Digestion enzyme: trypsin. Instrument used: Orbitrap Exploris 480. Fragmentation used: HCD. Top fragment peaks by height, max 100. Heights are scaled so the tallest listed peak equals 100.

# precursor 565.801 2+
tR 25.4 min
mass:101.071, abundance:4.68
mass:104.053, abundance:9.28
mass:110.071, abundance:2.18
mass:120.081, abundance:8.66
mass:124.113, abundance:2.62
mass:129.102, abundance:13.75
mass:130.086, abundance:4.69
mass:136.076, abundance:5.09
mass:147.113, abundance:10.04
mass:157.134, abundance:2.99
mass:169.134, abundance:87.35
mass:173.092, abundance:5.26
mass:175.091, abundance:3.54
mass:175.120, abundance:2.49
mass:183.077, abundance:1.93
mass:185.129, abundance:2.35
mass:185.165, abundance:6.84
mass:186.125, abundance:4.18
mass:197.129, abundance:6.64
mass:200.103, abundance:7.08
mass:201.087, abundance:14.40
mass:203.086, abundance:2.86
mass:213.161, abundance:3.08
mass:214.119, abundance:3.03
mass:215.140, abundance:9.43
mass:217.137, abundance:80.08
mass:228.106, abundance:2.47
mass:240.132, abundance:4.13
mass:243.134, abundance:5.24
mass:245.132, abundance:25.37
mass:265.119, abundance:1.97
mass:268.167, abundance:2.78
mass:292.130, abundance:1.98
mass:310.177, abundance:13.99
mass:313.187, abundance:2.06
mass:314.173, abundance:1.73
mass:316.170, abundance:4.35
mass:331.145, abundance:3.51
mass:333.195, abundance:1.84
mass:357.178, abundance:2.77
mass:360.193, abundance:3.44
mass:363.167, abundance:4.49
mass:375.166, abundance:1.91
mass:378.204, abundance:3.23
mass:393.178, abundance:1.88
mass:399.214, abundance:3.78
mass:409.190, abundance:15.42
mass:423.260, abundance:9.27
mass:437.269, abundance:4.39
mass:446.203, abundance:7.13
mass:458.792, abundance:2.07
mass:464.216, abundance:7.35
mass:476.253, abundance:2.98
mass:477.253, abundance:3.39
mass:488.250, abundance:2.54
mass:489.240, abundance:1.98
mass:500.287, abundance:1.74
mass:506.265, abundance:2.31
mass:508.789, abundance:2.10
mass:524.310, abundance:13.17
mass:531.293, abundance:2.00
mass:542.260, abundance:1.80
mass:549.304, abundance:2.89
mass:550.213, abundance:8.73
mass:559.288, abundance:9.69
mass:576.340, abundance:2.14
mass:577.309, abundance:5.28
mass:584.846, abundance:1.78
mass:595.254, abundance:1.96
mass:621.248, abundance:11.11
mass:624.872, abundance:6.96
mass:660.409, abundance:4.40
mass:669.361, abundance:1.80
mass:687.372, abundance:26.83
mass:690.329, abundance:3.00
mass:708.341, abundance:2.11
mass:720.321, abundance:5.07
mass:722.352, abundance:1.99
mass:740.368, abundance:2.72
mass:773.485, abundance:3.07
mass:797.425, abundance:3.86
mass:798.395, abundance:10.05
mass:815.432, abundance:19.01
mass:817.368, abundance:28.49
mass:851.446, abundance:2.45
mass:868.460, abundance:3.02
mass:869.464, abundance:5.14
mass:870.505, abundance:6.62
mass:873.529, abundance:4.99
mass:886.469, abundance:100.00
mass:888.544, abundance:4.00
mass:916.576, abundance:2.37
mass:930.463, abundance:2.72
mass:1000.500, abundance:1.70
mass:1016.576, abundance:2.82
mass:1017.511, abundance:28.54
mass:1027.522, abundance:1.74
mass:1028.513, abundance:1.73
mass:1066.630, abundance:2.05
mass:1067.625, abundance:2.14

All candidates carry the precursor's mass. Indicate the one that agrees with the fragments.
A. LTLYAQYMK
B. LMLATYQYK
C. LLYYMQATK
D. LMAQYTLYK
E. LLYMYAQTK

Candidate D. b and y ions with a match: 3 for A, 5 for B, 2 for C, 11 for D and 2 for E.

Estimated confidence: 0.99
Explained peaks: y7 = 886.47; a2 = 217.14; y8 = 1017.51; y5 = 687.37; b2 = 245.13; y6 = 815.43; y2 = 310.18; y1-H2O = 129.10; y4 = 524.31; y1 = 147.11; internal TL = 215.14; Imm-M = 104.05; y3 = 423.26; internal AQYT = 464.22; internal AQ = 200.10; internal TL-H2O = 197.13; Imm-Y = 136.08; y1-NH3 = 130.09; Imm-Q = 101.07; internal AQY = 363.17; b3 = 316.17; y6-H2O = 797.43; y6-H2O^2 = 399.21; internal MA-CO = 175.09; internal MAQ = 331.15; internal YTL-H2O = 360.19; internal YTL = 378.20; y7-H2O = 868.46; b6-H2O = 690.33; internal MA = 203.09; internal QYTL = 506.27; b6 = 708.34; internal QY = 292.13; internal YT = 265.12; internal QYT-H2O = 375.17; internal QYT = 393.18; y5-H2O = 669.36